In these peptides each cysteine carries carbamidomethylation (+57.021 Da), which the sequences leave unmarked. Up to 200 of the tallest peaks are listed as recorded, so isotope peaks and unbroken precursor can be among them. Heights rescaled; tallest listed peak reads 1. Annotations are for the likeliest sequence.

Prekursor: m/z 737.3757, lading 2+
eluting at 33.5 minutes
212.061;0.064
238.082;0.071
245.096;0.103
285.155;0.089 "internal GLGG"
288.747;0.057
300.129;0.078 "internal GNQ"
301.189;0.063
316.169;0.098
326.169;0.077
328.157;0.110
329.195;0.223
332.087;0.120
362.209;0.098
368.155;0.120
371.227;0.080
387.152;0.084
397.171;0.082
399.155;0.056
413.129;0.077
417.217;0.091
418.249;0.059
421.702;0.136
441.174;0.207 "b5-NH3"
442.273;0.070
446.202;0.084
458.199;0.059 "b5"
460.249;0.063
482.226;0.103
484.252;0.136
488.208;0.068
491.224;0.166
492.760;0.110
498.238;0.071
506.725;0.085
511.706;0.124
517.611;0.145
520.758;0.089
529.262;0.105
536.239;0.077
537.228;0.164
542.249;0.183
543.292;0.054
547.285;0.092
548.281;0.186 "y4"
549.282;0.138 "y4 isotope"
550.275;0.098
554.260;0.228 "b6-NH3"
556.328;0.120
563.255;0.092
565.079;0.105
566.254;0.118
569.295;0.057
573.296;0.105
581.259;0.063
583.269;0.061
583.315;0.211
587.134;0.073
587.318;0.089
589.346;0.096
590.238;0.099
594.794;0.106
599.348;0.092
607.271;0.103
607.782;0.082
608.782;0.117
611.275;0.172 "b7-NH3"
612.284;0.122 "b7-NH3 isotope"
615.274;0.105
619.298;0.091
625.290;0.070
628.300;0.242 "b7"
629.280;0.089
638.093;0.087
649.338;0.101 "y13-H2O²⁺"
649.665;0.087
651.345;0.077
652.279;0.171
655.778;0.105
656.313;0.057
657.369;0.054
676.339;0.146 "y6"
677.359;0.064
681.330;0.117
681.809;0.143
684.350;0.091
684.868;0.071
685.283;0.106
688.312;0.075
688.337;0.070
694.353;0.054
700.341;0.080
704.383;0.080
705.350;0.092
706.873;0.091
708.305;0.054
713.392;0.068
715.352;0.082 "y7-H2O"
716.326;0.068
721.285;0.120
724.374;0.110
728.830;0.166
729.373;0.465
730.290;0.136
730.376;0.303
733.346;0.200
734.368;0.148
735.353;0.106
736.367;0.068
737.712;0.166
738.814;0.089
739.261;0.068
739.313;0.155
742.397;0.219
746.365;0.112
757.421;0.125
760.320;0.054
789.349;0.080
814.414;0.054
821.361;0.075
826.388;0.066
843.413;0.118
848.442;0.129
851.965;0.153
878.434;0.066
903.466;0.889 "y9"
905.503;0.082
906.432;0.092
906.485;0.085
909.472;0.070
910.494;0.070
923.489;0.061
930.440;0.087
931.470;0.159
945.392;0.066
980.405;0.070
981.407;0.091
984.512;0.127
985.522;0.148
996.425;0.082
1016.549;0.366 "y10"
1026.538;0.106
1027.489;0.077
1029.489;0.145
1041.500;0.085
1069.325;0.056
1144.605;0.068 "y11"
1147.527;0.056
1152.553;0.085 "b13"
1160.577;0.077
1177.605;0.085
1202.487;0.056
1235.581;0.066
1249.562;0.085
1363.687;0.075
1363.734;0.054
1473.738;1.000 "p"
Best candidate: SAGNQIGLGGAPEFR
Assignment confidence: 0.90
Modifications: none
Calculated mass: 1472.7372 Da
Error: -0.2 ppm
Matched intensity: 23%
Bonds covered: 7 of 14
Protein match: TonB-dependent outer membrane receptor (CCNA_01034, A0A0H3C8G9)
Protein positions: 976-990
Organism: Caulobacter vibrioides
Termini: one end was not made by the enzyme
Residues the ladder does not order: S1-N4, L8-G9, G10-A11, P12-E13, F14-R15

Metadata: Sample organism: Caulobacter vibrioides NA1000. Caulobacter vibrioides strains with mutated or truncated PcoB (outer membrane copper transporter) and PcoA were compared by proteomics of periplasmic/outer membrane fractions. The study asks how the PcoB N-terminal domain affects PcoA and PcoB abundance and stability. Periplasmic/OM extraction with Zwittergent, FASP digestion with trypsin or trypsin/Glu-C, nanoElute C18 column, timsTOF Pro PASEF, Mascot search. Conditions of this sample: strain: NA1000; medium: PYE. Cleavage enzyme: trypsin. Mass spectrometer: timsTOF Pro.